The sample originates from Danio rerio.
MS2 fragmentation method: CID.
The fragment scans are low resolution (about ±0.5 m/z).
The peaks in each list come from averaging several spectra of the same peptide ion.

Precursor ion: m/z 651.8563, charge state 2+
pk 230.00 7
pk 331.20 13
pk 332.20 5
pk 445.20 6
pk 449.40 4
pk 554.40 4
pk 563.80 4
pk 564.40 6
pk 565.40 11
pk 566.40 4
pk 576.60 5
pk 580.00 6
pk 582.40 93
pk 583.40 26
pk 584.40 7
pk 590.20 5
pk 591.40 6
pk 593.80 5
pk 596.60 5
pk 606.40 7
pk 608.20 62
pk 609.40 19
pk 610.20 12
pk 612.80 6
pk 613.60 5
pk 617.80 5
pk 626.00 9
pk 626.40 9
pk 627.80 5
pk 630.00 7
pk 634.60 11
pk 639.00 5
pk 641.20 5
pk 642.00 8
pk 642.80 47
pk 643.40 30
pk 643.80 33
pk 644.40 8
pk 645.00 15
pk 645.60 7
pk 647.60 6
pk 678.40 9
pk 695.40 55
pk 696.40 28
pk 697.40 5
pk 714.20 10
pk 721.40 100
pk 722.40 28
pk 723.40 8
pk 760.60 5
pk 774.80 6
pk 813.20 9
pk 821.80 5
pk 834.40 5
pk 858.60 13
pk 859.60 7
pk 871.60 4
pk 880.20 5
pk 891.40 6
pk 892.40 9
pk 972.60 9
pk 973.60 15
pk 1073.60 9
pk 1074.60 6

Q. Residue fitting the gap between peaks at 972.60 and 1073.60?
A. Measured gap 101.00 versus residue mass 101.05: a match to threonine (T).

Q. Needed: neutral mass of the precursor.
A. 1301.698 Da, found by subtracting 1.00728 from the m/z and multiplying the difference by 2.

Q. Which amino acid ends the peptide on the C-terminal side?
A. The residue is asparagine (N).

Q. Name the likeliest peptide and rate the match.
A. GLQLGLLYNTPN
ID confidence: 0.99

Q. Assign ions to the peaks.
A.
mz,ion
230.00,y2
331.20,y3
445.20,y4
554.40,a6
564.40,b6-18
565.40,b6-17
566.40,b6-17+i
582.40,b6
583.40,b6+i
590.20,y5-18
608.20,y5
642.80,parent-18^2
678.40,b7-17
695.40,b7
696.40,b7+i
721.40,y6
722.40,y6+i
834.40,y7
858.60,b8
859.60,b8+i
891.40,y8
972.60,b9
1073.60,b10
1074.60,b10+i

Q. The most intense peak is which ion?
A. Peak m/z 721.40 -> y6: the last 6 residues (LYNTPN), charge 1+.

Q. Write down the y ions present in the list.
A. y2, y3, y4, y5, y6, y7 and y8.

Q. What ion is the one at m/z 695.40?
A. At m/z 695.40: b7, corresponding to the first 7 residues (GLQLGLL), charge 1+.

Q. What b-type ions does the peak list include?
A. b6, b7, b8, b9 and b10.